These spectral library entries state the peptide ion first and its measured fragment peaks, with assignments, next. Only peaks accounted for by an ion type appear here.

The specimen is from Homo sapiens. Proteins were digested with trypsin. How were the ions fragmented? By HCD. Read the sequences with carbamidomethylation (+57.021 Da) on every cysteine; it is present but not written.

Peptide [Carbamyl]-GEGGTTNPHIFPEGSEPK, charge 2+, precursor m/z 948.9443
129.103		98 = y(1)-H2O
226.155		95 = y(2)-H2O
235.119		90 = int. PH
244.166		854 = y(2)
287.096		135 = b(3)
355.198		81 = y(3)-H2O
500.196		146 = int. PEGSE
517.260		76 = y(5)
528.207		167 = b(6)-H2O
743.354		645 = y(7)
890.425		999 = y(8)
894.367		316 = b(9)
898.919		78 = y(17)++
939.932		73 = precursor-H2O++
979.462		75 = a(10)
1003.514		327 = y(9)
1007.449		326 = b(10)
1140.561		84 = y(10)
1154.520		203 = b(11)
1237.619		680 = y(11)
1351.655		137 = y(12)
1653.724		192 = b(16)
ID confidence: almost certain

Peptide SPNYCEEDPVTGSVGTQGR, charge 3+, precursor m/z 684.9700
175.119		181 = y(1)
185.092		154 = b(2)
213.087		177 = int. DP
342.129		118 = int. EDP
461.250		121 = y(4)
462.196		111 = b(4)
518.267		999 = y(5)
617.336		222 = y(6)
704.370		221 = y(7)
751.268		109 = b(6)
761.389		541 = y(8)
844.428		157 = y(9)-H2O
862.438		918 = y(9)
880.310		136 = b(7)
995.338		860 = b(8)
1191.457		143 = b(10)
ID confidence: almost certain

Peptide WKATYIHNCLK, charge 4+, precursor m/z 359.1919
110.072		999 = imm. H
129.103		790 = y(1)-H2O
130.087		280 = y(1)-NH3
136.077		721 = imm. Y
147.114		268 = y(1)
159.093		503 = imm. W
237.124		238 = int. TY-CO
252.110		118 = int. HN
260.198		128 = y(2)
265.120		65 = int. TY
275.081		149 = int. NC
298.156		148 = b(2)-NH3
336.170		429 = y(5)++
392.713		267 = y(6)++
420.230		140 = y(3)
474.243		151 = y(7)++
517.246		131 = y(4)-NH3
524.768		177 = y(8)++
534.274		480 = y(4)
560.285		219 = y(9)++
671.333		553 = y(5)
784.418		160 = y(6)
ID confidence: almost certain